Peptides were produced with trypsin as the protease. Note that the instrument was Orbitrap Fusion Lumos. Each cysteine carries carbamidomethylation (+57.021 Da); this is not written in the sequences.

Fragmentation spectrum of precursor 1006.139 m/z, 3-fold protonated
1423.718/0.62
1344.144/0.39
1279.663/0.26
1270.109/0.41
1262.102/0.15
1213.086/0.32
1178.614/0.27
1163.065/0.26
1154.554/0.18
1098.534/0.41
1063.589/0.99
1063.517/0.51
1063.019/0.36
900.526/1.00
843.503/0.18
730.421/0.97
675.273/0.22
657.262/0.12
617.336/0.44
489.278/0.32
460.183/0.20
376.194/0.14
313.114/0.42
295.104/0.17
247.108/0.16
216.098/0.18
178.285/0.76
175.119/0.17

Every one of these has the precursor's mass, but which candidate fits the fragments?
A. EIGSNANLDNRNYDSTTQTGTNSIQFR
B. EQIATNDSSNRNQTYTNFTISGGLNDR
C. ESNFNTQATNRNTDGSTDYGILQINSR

Select C (ESNFNTQATNRNTDGSTDYGILQINSR).

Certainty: near certain, 99%
Ion assignments: 175.119 y1, 216.098 internal NT, 313.114 b3-H2O, 376.194 y3, 460.183 b4-H2O, 489.278 y4, 617.336 y5, 675.273 b6-H2O, 730.421 y6, 843.503 y7, 900.526 y8, 1063.019 y19^2, 1063.517 y19^2 13C, 1063.589 y9, 1098.534 y20^2, 1178.614 y10, 1213.086 y22^2, 1270.109 y23^2, 1279.663 y11, 1423.718 y13